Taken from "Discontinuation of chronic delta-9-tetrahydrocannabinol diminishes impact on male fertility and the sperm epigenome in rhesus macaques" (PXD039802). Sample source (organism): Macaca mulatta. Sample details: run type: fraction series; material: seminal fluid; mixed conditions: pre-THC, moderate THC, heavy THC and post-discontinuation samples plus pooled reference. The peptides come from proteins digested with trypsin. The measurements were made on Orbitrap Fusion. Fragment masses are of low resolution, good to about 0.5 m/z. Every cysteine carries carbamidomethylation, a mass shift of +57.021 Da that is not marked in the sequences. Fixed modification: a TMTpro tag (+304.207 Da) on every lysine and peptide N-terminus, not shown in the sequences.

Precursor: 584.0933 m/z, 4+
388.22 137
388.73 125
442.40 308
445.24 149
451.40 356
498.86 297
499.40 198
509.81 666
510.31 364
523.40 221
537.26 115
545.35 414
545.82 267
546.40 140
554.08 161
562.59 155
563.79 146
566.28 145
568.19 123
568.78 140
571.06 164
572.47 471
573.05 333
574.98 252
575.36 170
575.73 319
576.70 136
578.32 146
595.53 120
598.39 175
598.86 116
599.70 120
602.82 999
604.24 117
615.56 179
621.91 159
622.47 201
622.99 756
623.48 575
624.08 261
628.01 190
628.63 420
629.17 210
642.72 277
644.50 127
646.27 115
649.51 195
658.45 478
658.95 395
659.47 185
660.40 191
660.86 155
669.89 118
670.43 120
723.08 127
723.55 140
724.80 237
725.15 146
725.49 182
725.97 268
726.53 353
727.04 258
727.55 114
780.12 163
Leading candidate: AFHDNEATFLKK - secure, 99%
Modified residues: only the fixed ones
Elemental formula: C89[13C]21H172N20[15N]6O28
Precursor error: +3.4 ppm
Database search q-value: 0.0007
Observed mass: 2332.344 Da
Cleavage: one end was not made by the enzyme
Order not shown by the fragments: A1-F2, T8-L10
Fragment annotation:
388.22 137 unknown
388.73 125 unknown
442.40 308 unknown
445.24 149 unknown
451.40 356 y1
498.86 297 unknown
499.40 198 unknown
509.81 666 b6++
510.31 364 unknown
523.40 221 b2
537.26 115 unknown
545.35 414 b7++
545.82 267 unknown
546.40 140 unknown
554.08 161 unknown
562.59 155 unknown
563.79 146 unknown
566.28 145 unknown
568.19 123 unknown
568.78 140 unknown
571.06 164 unknown
572.47 471 unknown
573.05 333 unknown
574.98 252 unknown
575.36 170 unknown
575.73 319 unknown
576.70 136 unknown
578.32 146 unknown
595.53 120 unknown
598.39 175 unknown
598.86 116 unknown
599.70 120 unknown
602.82 999 unknown
604.24 117 unknown
615.56 179 unknown
621.91 159 unknown
622.47 201 unknown
622.99 756 unknown
623.48 575 unknown
624.08 261 unknown
628.01 190 unknown
628.63 420 b11+++
629.17 210 unknown
642.72 277 unknown
644.50 127 unknown
646.27 115 unknown
649.51 195 unknown
658.45 478 y6++
658.95 395 unknown
659.47 185 unknown
660.40 191 b3
660.86 155 unknown
669.89 118 unknown
670.43 120 unknown
723.08 127 y7++
723.55 140 unknown
724.80 237 unknown
725.15 146 unknown
725.49 182 unknown
725.97 268 b10++
726.53 353 unknown
727.04 258 unknown
727.55 114 unknown
780.12 163 y8++